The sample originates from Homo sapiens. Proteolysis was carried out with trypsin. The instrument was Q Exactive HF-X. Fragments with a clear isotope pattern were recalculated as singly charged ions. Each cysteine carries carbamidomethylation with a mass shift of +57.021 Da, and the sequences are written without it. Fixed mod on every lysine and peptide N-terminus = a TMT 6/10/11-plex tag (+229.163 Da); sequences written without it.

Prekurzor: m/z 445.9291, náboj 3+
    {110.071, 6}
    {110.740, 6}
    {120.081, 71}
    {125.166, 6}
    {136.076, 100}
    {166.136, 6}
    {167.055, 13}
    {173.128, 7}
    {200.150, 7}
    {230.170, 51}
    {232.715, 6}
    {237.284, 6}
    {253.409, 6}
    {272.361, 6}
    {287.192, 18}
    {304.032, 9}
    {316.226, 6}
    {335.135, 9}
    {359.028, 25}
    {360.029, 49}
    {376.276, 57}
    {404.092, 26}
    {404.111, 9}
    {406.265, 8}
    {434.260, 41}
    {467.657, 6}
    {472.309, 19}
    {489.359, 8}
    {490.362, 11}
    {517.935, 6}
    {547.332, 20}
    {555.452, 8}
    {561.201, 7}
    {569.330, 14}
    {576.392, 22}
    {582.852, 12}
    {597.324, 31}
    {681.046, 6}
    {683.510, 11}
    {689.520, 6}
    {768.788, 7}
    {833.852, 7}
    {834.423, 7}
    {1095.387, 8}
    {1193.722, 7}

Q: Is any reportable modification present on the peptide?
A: Modifications to report: none.

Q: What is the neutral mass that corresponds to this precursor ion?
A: Computed: 1334.765 Da. Method: (m/z − 1.00728) × 3.

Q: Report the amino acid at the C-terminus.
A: Lysine, i.e. K.

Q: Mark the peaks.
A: y1 +K = 376.276; y2 +L = 489.359; y3 +S = 576.392; b1 +G = 287.192; b2 +F = 434.260; b3 +Y = 597.324; a2 = 406.265; a3 = 569.330; imm(F) = 120.081; imm(Y) = 136.076; tag ion = 230.170

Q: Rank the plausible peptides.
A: GFYYSLK
Estimated confidence: 0.99

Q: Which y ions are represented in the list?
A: y1, y2 and y3.